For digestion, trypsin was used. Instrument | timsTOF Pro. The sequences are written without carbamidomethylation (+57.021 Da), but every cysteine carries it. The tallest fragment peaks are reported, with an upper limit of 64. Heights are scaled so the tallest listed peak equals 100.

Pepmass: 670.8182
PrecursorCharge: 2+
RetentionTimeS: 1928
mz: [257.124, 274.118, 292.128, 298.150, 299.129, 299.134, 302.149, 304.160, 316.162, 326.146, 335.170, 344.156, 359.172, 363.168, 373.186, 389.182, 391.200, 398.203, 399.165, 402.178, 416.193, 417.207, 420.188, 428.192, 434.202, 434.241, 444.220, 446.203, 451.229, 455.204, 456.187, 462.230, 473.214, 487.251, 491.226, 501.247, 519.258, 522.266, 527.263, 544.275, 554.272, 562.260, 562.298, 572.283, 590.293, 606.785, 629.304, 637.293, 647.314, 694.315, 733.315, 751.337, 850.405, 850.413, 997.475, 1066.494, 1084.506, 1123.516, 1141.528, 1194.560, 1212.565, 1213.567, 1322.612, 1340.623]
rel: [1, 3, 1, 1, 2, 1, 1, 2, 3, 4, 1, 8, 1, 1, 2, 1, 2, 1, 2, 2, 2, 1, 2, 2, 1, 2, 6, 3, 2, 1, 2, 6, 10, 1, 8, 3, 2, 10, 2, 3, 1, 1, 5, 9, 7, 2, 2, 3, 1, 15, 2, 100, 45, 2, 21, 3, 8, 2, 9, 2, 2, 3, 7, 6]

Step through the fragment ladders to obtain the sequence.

Precursor (2+) at m/z 670.8182: neutral mass 1339.622 Da.

y series, C-terminal residue first, counted from water plus a proton (19.018):
y2 304.160: +285.142 = a gap, perhaps E + R, or V + W
y3 451.229: +147.069 = F
y4 522.266: +71.037 = A
y5 637.293: +115.027 = D
y6 694.315: +57.022 = G
y7 751.337: +57.022 = G
y8 850.405: +99.068 = V
y9 997.475: +147.070 = F
y10 1084.506: +87.031 = S
y11 1141.528: +57.022 = G
y12 1212.565: +71.037 = A
Subtract the last y ion from the whole peptide (MH+): 128.06 = a gap, perhaps Q, or A + G

From the N-terminus, the b series, with one proton (1.007) as its origin:
b? 257.124: +256.117 = perhaps Q + Q
b? 344.156: +87.032 = S
b? 491.226: +147.070 = F
b? 590.293: +99.067 = V
b? 647.314: +57.021 = G

Partial sequence: (128.06 Da)AGSFVGGDAF(285.142 Da).

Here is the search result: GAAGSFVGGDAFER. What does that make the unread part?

GA weighs 128.059, for the gap of 128.06.
ER weighs 285.144, for the gap of 285.142.
The whole peptide comes to 1339.616 Da, against 1339.622 measured.

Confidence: secure
Assigned peaks: b_4 = 257.124 | GSF-H2O internal = 274.118 | GSF internal = 292.128 | y_2 = 304.160 | a_5 = 316.162 | b_5-H2O = 326.146 | b_5 = 344.156 | AGSF internal = 363.168 | GSFV internal = 391.200 | y_3-NH3 = 434.202 | y_3 = 451.229 | b_6-H2O = 473.214 | b_6 = 491.226 | y_4 = 522.266 | y_11-H2O^2+ = 562.260 | a_7 = 562.298 | b_7-H2O = 572.283 | b_7 = 590.293 | y_12^2+ = 606.785 | b_8-H2O = 629.304 | y_5 = 637.293 | b_8 = 647.314 | y_6 = 694.315 | y_7 = 751.337 | y_8 = 850.405 | y_9 = 997.475 | y_10-H2O = 1066.494 | y_10 = 1084.506 | y_11-H2O = 1123.516 | y_11 = 1141.528 | y_12-H2O = 1194.560 | y_12 = 1212.565 | prec = 1340.623